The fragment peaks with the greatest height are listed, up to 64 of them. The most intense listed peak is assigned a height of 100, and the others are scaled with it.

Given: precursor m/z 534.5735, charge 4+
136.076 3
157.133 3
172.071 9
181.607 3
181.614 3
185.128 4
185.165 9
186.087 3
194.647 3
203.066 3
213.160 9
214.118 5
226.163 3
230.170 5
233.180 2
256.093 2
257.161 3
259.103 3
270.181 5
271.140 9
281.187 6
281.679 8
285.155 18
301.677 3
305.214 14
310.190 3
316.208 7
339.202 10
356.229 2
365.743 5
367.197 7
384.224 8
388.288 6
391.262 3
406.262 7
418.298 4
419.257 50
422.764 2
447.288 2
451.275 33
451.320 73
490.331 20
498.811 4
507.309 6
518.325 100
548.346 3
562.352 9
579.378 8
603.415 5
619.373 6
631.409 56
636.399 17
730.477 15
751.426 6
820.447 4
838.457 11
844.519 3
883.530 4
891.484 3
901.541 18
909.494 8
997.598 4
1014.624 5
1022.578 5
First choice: (tmtpro)-NVIVNGLVLASDGQK(tmtpro) [0.99]
Modifications: a TMTpro tag on the N-terminus and a TMTpro tag on K15; Theoretical neutral mass: 2134.2607 Da; Mass error: +2.0 ppm; Share of listed intensity explained: 80%; Cleavages seen: 14 of 14; Source protein: Isoleucine--tRNA ligase, cytoplasmic (IARS1, P41252); Location: 586-600
Identified fragments: 518.325: b2; 451.320: y1; 631.409: b3; 419.257: b1; 490.331: a2; 285.155: int(NGL); 901.541: b6; 636.399: y3; 730.477: b4; 305.214: intact tag; 838.457: y5; 172.071: int(NG); 271.140: int(VNG); 213.160: int(VI); 562.352: y2-NH3; 185.165: int(VI-CO); 909.494: y6; 281.679: y2-NH3²⁺; 579.378: y2; 384.224: int(IVNG); 751.426: y4; 619.373: y3-NH3; 214.118: int(VN); 1014.624: b7; 270.181: int(GLV); 1022.578: y7; 603.415: a3; 883.530: b6-H2O; 997.598: b7-NH3; 185.128: int(LA); 820.447: y5-H2O; 203.066: int(SD); 310.190: y3-NH3²⁺; 391.262: a1; 157.133: int(LA-CO); 844.519: b5; 891.484: y6-H2O; 226.163: y1²⁺; 186.087: int(GQ)

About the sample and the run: organism=Homo sapiens. Recorded for this sample: material: Merkel cell carcinoma cells. The enzyme used for digestion was trypsin. Note that the data were acquired on Orbitrap Eclipse with HCD fragmentation.